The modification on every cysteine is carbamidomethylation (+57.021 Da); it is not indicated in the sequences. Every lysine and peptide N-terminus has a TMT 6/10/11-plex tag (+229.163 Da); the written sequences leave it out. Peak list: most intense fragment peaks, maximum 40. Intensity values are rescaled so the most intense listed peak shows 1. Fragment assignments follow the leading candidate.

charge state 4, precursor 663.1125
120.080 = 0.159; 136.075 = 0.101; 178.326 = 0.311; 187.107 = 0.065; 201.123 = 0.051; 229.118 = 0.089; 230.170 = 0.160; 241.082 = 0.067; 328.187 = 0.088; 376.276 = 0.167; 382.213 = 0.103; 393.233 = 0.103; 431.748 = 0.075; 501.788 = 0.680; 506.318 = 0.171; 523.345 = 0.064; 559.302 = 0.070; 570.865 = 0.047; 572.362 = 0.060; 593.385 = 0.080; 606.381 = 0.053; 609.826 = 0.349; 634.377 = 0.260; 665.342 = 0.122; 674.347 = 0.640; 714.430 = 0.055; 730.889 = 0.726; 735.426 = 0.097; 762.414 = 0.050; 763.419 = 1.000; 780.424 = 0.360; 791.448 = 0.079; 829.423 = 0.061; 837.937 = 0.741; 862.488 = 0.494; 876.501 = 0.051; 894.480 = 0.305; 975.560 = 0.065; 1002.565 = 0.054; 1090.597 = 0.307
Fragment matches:
ion	m/z
y1 +K	376.276
y6	1002.565
y6²⁺	501.788
y7²⁺ +D	559.302
y8²⁺ +T	609.826
y9²⁺ +E	674.347
y10²⁺ +L	730.889
y11²⁺ +V	780.424
y12²⁺ +D	837.937
y13²⁺ +I	894.480
b1 +Y	393.233
b2 +L	506.318
b3 +Q	634.377
b4 +E	763.419
b5 +V	862.488
b7 +ID	1090.597
y9-H2O²⁺	665.342
y12-NH3²⁺	829.423
a3	606.381
a4	735.426
internal-EV-CO	201.123
internal-EV	229.118
internal-VID	328.187
imm F	120.080
imm Y	136.075
whole tag	230.170
Best hit: YLQEVIDVLETDGHFREK
Certainty: 0.99
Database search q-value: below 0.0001
From protein: Nucleobindin-1 (NUCB1, Q02818)
Species: Homo sapiens
Observed mass: 2648.421 Da

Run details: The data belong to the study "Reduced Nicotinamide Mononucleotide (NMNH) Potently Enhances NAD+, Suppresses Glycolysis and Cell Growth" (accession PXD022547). The sample originates from Homo sapiens. Sample conditions: material: cultured cells. The sample was digested using trypsin. Measured on Orbitrap Fusion Lumos (HCD).